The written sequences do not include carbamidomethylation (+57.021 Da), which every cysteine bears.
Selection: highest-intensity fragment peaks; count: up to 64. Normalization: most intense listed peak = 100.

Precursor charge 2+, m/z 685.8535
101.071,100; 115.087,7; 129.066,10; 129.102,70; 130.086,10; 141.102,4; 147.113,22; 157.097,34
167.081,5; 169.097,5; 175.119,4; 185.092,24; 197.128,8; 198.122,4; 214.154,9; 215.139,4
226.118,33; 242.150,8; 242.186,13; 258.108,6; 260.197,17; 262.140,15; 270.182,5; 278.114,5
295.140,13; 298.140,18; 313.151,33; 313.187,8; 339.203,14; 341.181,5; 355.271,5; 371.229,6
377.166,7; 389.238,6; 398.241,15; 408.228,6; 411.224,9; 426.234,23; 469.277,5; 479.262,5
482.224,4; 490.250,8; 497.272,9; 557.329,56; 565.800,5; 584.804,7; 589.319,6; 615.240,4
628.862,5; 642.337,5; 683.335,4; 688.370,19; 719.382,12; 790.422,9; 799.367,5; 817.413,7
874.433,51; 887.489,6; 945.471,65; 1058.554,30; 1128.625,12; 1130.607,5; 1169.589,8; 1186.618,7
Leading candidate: SPQLAGEMPAELK (confidence 99%)
Modifications: none
Monoisotopic mass: 1369.6912 Da
Error: +0.9 ppm
Explained intensity: 83%
Bonds covered: 11 of 12
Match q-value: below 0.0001
Protein match: Phosphoribosyl transferase domain protein (MXAN_1075, Q1DDD8)
Order taken from the database: P9-A10
Fragment ions: y1 +K (147.11) | y2 +L (260.20) | y3 +E (389.24) | y5 +PA (557.33) | y6 +M (688.37) | y7 +E (817.41) | y8 +G (874.43) | y9 +A (945.47) | y10 +L (1058.55) | y11 +Q (1186.62) | y12 2+ +P (642.34) | b2 +SP (185.09) | b3 +Q (313.15) | b4 +L (426.23) | b5 +A (497.27) | b7 +GE (683.34) | y1-H2O (129.10) | y1-NH3 (130.09) | y3-H2O (371.23) | y11-NH3 (1169.59) | y11-H2O 2+ (584.80) | b2-H2O (167.08) | b3-H2O (295.14) | b4-H2O (408.23) | b5-H2O (479.26) | a2 (157.10) | a4 (398.24) | a5 (469.28) | int(AG) (129.07) | int(PA-CO) (141.10) | int(PA) (169.10) | int(PQ-CO) (198.12) | int(QL-CO) (214.15) | int(PQ) (226.12) | int(QL) (242.15) | int(AGE) (258.11) | int(PAE) (298.14) | int(QLA) (313.19) | int(PQL) (339.20) | int(PAEL) (411.22) | Q immonium (101.07)
Further peaks fit a co-eluting peptide: LKLQNALVIDDK (2+), giving b2 (242.19) | y2 (262.14) | b3 (355.27) | y3 (377.17) | y4 (490.25) | y5 (589.32) | y8 (887.49) | y10 (1128.63)

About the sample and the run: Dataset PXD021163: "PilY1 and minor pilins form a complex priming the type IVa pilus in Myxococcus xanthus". Taxonomy: Myxococcus xanthus DK 1622. Sample details: strain: DK1622 derivative. Digest: trypsin. Instrument used: Q Exactive.